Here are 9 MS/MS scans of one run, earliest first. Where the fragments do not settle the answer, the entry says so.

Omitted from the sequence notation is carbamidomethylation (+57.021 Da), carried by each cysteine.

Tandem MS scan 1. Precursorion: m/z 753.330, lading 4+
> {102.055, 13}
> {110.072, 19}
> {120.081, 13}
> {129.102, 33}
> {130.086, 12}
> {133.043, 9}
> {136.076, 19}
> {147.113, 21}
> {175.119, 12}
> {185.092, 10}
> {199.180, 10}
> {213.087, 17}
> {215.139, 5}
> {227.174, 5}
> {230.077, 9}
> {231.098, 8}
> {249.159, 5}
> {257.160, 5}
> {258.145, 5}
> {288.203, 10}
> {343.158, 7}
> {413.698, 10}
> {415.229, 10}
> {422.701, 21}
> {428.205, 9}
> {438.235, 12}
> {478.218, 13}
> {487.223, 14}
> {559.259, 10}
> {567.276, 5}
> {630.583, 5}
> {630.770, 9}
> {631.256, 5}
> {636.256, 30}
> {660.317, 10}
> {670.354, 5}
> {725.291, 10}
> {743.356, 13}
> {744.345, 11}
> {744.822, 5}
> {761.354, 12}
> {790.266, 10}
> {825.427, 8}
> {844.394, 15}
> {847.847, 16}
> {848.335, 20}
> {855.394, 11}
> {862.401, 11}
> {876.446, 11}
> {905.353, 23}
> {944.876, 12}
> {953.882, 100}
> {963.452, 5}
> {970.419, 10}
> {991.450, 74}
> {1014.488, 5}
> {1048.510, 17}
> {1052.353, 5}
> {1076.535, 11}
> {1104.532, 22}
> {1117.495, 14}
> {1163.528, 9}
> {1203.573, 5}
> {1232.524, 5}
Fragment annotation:
147.113  y1 +K
438.235  y3 +YQ
567.276  y4 +E
855.394  y6 +CK
428.205  y6^2
970.419  y7 +D
1117.495  y8 +F
559.259  y8^2
1232.524  y9 +D
847.847  y13^2
905.353  y14^2 +D
953.882  y15^2 +P
636.256  y15^3
660.317  b5
761.354  b6 +T
862.401  b7 +T
991.450  b8 +E
1104.532  b9 +L
129.102  y1-H2O
130.086  y1-NH3
257.160  y2-H2O
258.145  y2-NH3
944.876  y15-H2O^2
743.356  b6-H2O
844.394  b7-H2O
422.701  b7-H2O^2
487.223  b8-H2O^2
102.055  a1
963.452  a8
1076.535  a9
185.092  int. PD-CO
213.087  int. PD
215.139  int. LT
231.098  int. TE
120.081  Imm-F
133.043  Imm-C(cam)
136.076  Imm-Y
Interpretation: ERLTCTTELPDSCNTDFDCKEYQK (almost certain, 99%)
Elemental formula: C123H192N34O48S3 | Theoretical neutral mass: 3009.2790 Da | Bond coverage: 14 of 23 | Protein: WAP four-disulfide core domain protein 8 (WFDC8, Q8IUA0) | Residues: 54-77

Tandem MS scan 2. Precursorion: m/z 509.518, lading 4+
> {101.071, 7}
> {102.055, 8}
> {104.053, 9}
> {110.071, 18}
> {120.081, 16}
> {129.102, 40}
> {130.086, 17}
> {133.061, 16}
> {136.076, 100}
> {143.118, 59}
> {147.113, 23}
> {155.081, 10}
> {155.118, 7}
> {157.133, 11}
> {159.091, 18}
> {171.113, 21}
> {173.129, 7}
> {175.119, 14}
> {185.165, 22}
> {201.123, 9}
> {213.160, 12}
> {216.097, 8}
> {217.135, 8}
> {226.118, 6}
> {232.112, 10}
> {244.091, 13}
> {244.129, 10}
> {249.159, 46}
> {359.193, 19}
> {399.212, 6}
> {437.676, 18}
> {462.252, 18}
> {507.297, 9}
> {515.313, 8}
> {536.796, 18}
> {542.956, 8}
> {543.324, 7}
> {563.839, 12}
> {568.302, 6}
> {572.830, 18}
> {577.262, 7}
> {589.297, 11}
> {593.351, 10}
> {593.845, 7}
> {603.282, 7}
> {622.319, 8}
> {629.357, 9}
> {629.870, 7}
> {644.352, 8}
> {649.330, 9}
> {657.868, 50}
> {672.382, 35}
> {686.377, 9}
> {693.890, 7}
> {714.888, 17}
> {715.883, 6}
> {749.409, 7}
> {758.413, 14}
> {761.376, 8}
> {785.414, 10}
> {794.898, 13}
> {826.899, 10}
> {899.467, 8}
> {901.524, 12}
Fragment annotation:
147.113  y1 +K
359.193  y3 +PD
603.282  y5 +PM(ox)
649.330  y12^2
761.376  y14^2 +SH
826.899  y15^2 +M
589.297  y16^3 +L
622.319  y17^3 +V
171.113  b2 +AV
129.102  y1-H2O
130.086  y1-NH3
244.129  y2-H2O
794.898  y15-CH4SO^2
143.118  a2
104.053  Imm-M
110.071  Imm-H
Interpretation: AVVLMSHLGRPDGVPM(ox)PDK (highly likely, 90%)
Elemental formula: C88H147N25O26S2 | Theoretical neutral mass: 2034.0391 Da | Bond coverage: 8 of 18 | Protein: Phosphoglycerate kinase 2 (PGK2, P07205) | Residues: 57-75

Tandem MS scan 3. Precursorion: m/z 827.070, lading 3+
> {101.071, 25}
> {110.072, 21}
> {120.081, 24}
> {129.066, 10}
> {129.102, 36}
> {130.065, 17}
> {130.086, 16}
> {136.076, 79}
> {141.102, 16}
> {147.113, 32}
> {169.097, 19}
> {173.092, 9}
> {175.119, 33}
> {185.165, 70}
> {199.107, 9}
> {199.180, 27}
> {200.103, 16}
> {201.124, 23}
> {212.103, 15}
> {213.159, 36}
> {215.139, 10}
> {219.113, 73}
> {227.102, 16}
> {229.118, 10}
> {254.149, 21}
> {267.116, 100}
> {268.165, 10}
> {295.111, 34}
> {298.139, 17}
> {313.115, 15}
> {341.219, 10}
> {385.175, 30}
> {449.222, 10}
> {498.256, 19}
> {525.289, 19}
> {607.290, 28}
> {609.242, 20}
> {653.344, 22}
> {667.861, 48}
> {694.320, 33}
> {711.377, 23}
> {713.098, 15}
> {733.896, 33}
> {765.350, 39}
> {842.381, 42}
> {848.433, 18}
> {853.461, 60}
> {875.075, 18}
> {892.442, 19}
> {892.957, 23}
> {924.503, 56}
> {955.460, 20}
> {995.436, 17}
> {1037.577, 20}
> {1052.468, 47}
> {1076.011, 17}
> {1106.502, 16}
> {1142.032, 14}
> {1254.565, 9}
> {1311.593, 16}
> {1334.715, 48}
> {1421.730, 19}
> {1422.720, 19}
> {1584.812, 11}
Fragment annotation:
147.113  y1 +K
449.222  y4 +GNM
607.290  y6 +GT
694.320  y7 +S
765.350  y8 +A
995.436  y10 +TE
1052.468  y11 +G
1311.593  y14 +STA
213.159  b2 +VI
1584.812  b16
129.102  y1-H2O
130.086  y1-NH3
1076.011  y22-H2O^2
185.165  a2
385.175  int. PATD
498.256  int. PATDL
101.071  Imm-Q
Interpretation: VIPATDLSEQISTAGTEASGTGNMK with an M+1 precursor (more likely than not, 75%) / VIPATDLSEQ(deam)ISTAGTEASGTGNMK (less likely, 15%)
Either deamidation, or the instrument picked a heavier isotope.
Protein: Glycogen phosphorylase, liver form (PYGL, P06737) | Residues: 657-681
Further peaks fit a co-eluting peptide: YMESNAAQYSPEALASIQNHVR, 3+, precursor 827.06. Ions: y1 175.119, b2 295.111, y4 525.289, y5 653.344, y7 853.461, y8 924.503, y12 1334.715

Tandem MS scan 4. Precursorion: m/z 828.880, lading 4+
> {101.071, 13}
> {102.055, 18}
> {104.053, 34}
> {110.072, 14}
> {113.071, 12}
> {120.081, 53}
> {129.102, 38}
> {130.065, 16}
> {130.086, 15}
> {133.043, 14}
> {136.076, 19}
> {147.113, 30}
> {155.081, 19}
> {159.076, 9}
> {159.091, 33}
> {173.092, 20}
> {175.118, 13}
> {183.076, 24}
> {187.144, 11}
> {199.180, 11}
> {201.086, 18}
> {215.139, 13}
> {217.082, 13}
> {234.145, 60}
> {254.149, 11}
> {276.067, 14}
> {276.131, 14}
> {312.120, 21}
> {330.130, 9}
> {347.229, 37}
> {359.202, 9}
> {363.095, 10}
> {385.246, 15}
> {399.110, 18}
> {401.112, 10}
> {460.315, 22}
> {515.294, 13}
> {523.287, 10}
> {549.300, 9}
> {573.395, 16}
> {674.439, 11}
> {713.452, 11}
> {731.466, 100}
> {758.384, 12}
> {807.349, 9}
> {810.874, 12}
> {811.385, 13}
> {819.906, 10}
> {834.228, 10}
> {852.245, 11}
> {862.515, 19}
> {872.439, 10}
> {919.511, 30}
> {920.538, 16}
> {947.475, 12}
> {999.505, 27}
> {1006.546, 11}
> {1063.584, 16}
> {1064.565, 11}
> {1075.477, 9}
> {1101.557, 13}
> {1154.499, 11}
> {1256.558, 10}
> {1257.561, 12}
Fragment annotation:
147.113  y1 +K
234.145  y2 +S
347.229  y3 +I
460.315  y4 +L
573.395  y5 +L
674.439  y6 +T
731.466  y7 +G
862.515  y8 +M
919.511  y9 +G
1006.546  y10 +S
1063.584  y11 +G
201.086  b2 +EA
330.130  b3 +E
852.245  b7
129.102  y1-H2O
130.086  y1-NH3
713.452  y7-H2O
523.287  y11-H2O^2
999.505  y21-NH3^2
1101.557  y23-NH3^2
183.076  b2-H2O
312.120  b3-H2O
834.228  b7-H2O
102.055  a1
173.092  a2
159.076  int. GT
187.144  int. LT-CO
215.139  int. LT
217.082  int. ES
276.067  int. CD
363.095  int. SCD
385.246  int. GTLL
101.071  Imm-Q
104.053  Imm-M
110.072  Imm-H
120.081  Imm-F
133.043  Imm-C(cam)
Interpretation: EAESCDCLQ(deam)GFQLTHSLGGGTGSGMGTLLISK (less likely, 25%) / EAESCDCLQ(deam)GFQLTHSLGGGTGSGMGTLLLSK (less likely, 25%) / EAESCDCLQGFQ(deam)LTHSLGGGTGSGMGTLLISK (less likely, 25%) / EAESCDCLQGFQLTHSLGGGTGSGMGTLLISK with an M+1 precursor (less likely, 20%)

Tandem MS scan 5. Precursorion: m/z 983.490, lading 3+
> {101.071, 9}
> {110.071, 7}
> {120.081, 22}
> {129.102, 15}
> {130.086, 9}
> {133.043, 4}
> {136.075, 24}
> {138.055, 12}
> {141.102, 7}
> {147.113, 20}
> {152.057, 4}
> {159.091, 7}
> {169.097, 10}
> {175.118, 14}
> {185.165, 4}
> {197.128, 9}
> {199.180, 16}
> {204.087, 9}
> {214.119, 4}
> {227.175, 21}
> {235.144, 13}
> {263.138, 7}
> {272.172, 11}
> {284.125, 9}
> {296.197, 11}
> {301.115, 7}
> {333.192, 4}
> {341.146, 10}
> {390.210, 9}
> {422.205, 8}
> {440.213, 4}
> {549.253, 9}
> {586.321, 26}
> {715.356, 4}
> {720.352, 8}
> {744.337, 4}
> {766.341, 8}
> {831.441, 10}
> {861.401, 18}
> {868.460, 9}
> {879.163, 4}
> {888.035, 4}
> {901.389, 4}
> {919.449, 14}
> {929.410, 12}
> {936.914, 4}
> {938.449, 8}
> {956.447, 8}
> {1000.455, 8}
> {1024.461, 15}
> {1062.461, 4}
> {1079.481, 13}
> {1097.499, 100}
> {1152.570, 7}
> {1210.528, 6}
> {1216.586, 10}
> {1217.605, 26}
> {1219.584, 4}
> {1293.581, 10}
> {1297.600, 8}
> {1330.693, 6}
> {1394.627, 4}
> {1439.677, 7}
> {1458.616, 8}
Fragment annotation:
175.118  y1 +R
390.210  y3 +SQ
766.341  y6 +FND
929.410  y7 +Y
1000.455  y8 +A
1097.499  y9 +P
549.253  y9^2
1297.600  y11 +TV
956.447  b9
1152.570  b11 +PV
1439.677  b14 +TN(deam)A
1079.481  y9-H2O
284.125  b3-H2O
101.071  Imm-Q
110.071  Imm-H
120.081  Imm-F
136.075  Imm-Y
Interpretation: ETAEAFLGHPVTN(deam)AVITVPAYFNDSQR (more likely than not, 80%) / ETAEAFLGHPVTNAVITVPAYFNDSQR with an M+1 precursor (less likely, 10%)
Either deamidation, or the instrument picked a heavier isotope.
Protein: Heat shock 70 kDa protein 1-like (HSPA1L, P34931) | Residues: 131-157

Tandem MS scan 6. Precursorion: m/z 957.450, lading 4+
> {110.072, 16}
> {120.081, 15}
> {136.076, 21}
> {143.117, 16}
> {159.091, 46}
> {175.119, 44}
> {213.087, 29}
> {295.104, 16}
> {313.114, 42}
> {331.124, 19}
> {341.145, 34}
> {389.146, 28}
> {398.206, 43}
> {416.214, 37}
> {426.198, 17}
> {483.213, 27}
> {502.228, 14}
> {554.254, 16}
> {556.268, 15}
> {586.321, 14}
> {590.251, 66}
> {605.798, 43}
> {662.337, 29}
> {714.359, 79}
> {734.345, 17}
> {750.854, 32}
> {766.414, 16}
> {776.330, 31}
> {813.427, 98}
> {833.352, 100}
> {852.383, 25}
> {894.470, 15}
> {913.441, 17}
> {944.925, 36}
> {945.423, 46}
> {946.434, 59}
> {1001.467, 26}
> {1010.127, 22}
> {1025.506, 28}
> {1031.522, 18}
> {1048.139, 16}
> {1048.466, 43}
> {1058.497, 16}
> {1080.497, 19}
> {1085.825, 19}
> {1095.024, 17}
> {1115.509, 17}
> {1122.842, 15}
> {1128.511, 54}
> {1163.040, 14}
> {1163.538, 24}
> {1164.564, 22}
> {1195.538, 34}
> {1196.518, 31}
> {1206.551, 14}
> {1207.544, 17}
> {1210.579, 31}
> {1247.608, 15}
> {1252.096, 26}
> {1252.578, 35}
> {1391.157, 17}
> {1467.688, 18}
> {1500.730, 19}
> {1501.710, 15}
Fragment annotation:
175.119  y1 +R
590.251  y5
776.330  y6 +W
833.352  y7 +G
946.434  y8 +L
750.854  y13^2
944.925  y16^2 +WSD
1001.467  y17^2 +L
1195.538  y20^2 +CDL
714.359  b6
813.427  b7 +V
1025.506  b9 +PD
1210.579  b11 +QG
605.798  b11^2
662.337  b12^2 +L
1391.157  b24^2
213.087  int. PD
341.145  int. PDQ
389.146  int. LCD
502.228  int. LWSD
159.091  Imm-W
945.423  y16^2 13C
Interpretation: IMRPTDVPDQGLLCDLLWSDPDKDVLGWGENDR with an M+1 precursor (highly likely, 90%)
Elemental formula: C166H257N45O55S2 | Theoretical neutral mass: 3824.8138 Da | Bond coverage: 15 of 32 | Protein: Serine/threonine-protein phosphatase PP1-gamma catalytic subunit (PPP1CC, P36873) | Residues: 189-221

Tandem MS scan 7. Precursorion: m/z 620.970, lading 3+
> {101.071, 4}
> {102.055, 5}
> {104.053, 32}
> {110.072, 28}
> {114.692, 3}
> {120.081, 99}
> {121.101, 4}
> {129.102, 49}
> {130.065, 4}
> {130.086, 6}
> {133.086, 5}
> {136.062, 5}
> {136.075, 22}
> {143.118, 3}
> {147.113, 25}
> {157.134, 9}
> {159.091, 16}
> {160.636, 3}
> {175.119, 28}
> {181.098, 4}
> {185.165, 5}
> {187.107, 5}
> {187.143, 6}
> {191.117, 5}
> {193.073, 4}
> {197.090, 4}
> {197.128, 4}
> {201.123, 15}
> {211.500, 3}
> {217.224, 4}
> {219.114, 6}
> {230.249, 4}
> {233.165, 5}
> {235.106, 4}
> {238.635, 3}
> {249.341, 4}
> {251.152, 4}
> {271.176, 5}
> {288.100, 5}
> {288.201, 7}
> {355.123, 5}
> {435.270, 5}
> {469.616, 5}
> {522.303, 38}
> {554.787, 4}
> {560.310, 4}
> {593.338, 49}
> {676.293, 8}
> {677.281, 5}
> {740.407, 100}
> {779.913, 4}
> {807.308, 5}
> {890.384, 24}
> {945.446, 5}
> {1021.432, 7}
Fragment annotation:
175.119  y1 +R
288.201  y2 +I
435.270  y3 +F
522.303  y4 +S
593.338  y5 +A
740.407  y6 +F
676.293  b6
890.384  b8 +VD
1021.432  b9 +M
271.176  y2-NH3
191.117  int. FA-CO
219.114  int. FA
235.106  int. SF
101.071  Imm-Q
102.055  Imm-E
104.053  Imm-M
120.081  Imm-F
Interpretation: FGVEQDVDMVFASFIR with an M+1 precursor (highly likely, 90%)
Elemental formula: C85H126N20O25S | Theoretical neutral mass: 1858.8924 Da | Bond coverage: 9 of 15 | Protein: Pyruvate kinase PKM (PKM, P14618) | Residues: 231-246

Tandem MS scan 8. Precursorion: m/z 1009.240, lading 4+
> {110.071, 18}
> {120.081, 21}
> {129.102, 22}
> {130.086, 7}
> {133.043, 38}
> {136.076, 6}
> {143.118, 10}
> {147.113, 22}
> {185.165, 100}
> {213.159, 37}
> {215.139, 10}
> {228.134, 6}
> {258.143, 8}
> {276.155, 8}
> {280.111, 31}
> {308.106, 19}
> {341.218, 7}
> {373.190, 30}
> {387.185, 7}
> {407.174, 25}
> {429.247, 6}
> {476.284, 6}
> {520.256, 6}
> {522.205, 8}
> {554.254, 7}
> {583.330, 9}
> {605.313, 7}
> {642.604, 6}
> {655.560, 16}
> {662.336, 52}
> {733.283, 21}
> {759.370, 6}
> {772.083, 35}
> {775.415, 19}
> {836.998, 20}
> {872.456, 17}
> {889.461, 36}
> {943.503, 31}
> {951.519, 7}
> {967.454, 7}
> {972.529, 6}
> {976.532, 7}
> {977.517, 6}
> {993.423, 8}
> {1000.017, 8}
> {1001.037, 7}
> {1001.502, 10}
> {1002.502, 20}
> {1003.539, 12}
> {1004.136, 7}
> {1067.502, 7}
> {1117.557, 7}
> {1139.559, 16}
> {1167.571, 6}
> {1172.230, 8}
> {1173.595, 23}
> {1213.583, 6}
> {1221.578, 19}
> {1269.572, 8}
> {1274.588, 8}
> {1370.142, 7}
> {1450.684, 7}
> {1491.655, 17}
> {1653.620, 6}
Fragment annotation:
147.113  y1 +K
276.155  y2 +E
605.313  y5 +SLE
662.336  y6 +G
775.415  y7 +L
889.461  y8 +N
1221.578  y23^2
1067.502  y30^3
213.159  b2 +VI
373.190  b3 +C
520.256  b4 +F
129.102  y1-H2O
130.086  y1-NH3
258.143  y2-H2O
387.185  y3-H2O
185.165  a2
215.139  int. TL
228.134  int. LN
280.111  int. CF-CO
308.106  int. CF
341.218  int. LNL
407.174  int. CFV
120.081  Imm-F
133.043  Imm-C(cam)
136.076  Imm-Y
Interpretation: VICFVDVSTLNVEDKDYKDAASSSSEGNLNLGSLEEK with an M+1 precursor (highly likely, 90%)
Elemental formula: C171H274N44O66S | Theoretical neutral mass: 4031.9158 Da | Bond coverage: 11 of 36 | Protein: A-kinase anchor protein 4 (AKAP4, Q5JQC9) | Residues: 41-77

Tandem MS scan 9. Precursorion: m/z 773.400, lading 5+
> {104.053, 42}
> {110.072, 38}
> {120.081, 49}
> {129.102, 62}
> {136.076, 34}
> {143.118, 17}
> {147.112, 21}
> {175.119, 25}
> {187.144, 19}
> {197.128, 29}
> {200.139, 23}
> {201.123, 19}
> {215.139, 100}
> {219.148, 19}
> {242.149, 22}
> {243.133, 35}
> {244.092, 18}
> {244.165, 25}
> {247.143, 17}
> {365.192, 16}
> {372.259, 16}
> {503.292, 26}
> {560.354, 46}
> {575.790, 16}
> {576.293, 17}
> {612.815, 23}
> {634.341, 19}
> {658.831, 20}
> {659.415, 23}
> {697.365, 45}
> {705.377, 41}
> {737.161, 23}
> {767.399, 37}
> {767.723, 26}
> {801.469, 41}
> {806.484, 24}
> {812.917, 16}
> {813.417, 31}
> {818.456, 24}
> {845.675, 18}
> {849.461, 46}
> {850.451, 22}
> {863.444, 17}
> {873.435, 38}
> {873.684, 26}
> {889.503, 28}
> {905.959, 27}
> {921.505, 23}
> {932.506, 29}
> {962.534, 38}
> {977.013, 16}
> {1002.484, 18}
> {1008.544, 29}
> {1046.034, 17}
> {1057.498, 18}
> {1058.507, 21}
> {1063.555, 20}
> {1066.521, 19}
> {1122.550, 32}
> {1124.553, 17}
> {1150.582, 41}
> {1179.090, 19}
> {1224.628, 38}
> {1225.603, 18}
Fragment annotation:
147.112  y1 +K
244.165  y2 +P
372.259  y3 +K
503.292  y4 +M
801.469  y7 +GQL
932.506  y8 +M
1063.555  y9 +M
1150.582  y10 +S
575.790  y10^2
767.399  y21^3
243.133  b2 +EI
129.102  y1-H2O
215.139  a2
104.053  Imm-M
110.072  Imm-H
576.293  y10^2 13C
Interpretation: EIIQDVTLHDLDVANARPQGGQDILSMMGQLMKPK with an M+1 precursor (highly likely, 90%)
Elemental formula: C165H277N47O53S3 | Theoretical neutral mass: 3860.9587 Da | Bond coverage: 10 of 34 | Protein: RuvB-like 1 (RUVBL1, Q9Y265) | Residues: 233-267

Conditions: Species of origin: Homo sapiens. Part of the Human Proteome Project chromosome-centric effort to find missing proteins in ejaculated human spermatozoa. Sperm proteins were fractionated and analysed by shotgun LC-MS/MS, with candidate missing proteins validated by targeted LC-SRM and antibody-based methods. Sample details: material: ejaculated spermatozoa. Proteins were digested with trypsin. Fragmented using HCD.